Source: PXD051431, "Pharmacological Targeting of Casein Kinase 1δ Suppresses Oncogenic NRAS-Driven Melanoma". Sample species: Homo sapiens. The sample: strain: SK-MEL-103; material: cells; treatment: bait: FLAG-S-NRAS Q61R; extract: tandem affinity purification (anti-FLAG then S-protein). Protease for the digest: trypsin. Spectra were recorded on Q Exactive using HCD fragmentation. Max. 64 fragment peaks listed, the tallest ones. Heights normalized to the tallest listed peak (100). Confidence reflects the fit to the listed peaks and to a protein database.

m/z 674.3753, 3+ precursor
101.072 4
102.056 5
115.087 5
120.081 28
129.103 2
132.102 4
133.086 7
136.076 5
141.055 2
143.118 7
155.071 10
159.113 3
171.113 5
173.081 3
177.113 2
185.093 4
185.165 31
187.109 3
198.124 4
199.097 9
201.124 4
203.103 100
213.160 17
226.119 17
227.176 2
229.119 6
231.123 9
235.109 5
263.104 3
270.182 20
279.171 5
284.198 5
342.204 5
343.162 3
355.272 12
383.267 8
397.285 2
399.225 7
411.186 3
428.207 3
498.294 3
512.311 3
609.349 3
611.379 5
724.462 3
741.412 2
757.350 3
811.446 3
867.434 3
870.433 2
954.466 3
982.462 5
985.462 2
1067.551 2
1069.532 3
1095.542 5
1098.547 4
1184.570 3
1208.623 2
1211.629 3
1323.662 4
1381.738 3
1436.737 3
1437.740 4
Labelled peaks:
* 203.10 = y2 +PS
* 811.45 = y7
* 1069.53 = y9 +EE
* 213.16 = b2 +LV
* 270.18 = b3 +G
* 383.27 = b4 +I
* 611.38 = b6 +LD
* 724.46 = b7 +I
* 185.09 = y2-H2O
* 411.19 = y4-NH3
* 185.17 = a2
* 355.27 = a4
* 143.12 = int. GI-CO
* 171.11 = int. GI
* 198.12 = int. PQ-CO
* 201.12 = int. LD-CO
* 226.12 = int. PQ
* 227.18 = int. IL
* 229.12 = int. LD
* 284.20 = int. GIL
* 342.20 = int. ILD
* 399.23 = int. GILD
* 101.07 = imm(Q)
* 102.06 = imm(E)
Peptide matches:
1. LVGILDILDEENRLPQPS (prob. 99%)
PTMs: none | Mass error: +9.9 ppm | Matched intensity: 61% | Protein: Unconventional myosin-VI (MYO6, Q9UM54) | Protein positions: 522-539 | Organism: Homo sapiens | Observed mass: 2020.104 Da | Residues whose order the peaks leave open: L1-V2, L5-D6, L8-D9, N12-Q16, P17-S18